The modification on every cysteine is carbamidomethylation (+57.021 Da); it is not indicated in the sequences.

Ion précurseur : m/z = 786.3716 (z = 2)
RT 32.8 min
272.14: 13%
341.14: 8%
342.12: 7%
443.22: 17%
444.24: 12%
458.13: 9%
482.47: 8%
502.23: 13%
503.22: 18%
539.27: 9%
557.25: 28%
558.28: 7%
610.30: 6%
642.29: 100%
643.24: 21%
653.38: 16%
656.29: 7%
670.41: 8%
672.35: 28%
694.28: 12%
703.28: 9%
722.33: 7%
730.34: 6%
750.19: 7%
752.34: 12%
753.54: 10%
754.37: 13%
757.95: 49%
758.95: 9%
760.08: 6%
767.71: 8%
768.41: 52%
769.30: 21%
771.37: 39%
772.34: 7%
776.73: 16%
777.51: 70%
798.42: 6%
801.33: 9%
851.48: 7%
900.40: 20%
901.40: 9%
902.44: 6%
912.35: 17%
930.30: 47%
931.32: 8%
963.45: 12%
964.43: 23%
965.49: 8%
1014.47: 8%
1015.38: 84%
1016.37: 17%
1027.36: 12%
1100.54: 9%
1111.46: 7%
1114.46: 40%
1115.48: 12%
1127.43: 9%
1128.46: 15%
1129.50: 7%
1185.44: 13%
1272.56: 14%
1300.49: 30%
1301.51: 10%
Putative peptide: LDASAVDEEPCLPR
ID confidence: 99%
Modifications: only the fixed ones; Molecular formula: C65H106N18O25S; Calculated mass: 1570.7297 Da; Precursor error: -0.7 ppm; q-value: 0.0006; Cleavage: one end was not made by the enzyme
Explained peaks: 272.14 y2 or a3; 458.13 b5; 539.27 b6-H2O; 557.25 b6; 558.28 b6 isotope; 642.29 y5; 643.24 y5 isotope; 672.35 b7 or y12++; 754.37 y6-NH3; 771.37 y6; 772.34 y6 isotope; 777.51 p-H2O++; 801.33 b8; 900.40 y7; 901.40 y7 isotope; 912.35 b9-H2O; 930.30 b9; 931.32 b9 isotope; 1015.38 y8; 1016.37 y8 isotope; 1027.36 b10; 1114.46 y9; 1115.48 y9 isotope; 1185.44 y10; 1272.56 y11; 1300.49 b12; 1301.51 b12 isotope

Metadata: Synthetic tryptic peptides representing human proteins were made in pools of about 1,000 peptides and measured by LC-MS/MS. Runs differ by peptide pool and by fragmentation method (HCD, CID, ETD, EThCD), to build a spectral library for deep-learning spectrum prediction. Experimental condition: run type: standard; material: synthetic tryptic peptide pool. Instrument used: Orbitrap Fusion ETD. Fragmentation used: CID. Fragment m/z values are accurate only to about 0.5. Source: synthetic peptides.